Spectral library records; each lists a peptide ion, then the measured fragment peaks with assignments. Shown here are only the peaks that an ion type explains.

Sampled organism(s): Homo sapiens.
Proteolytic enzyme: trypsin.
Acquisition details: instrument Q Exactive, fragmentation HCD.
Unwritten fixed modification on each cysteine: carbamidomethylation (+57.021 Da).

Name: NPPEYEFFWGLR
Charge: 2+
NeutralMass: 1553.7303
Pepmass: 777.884
productMz: [120.082,136.077,159.094,175.121,184.111,720.861,825.437,954.486,1117.550,1246.605,1343.650]
intensity: [1000,850,369,307,322,818,321,208,446,234,865]
ann: ["imm F","imm Y","imm W","y1","a2","y11++","y6","y7","y8","y9","y10"]
Estimated confidence: 99%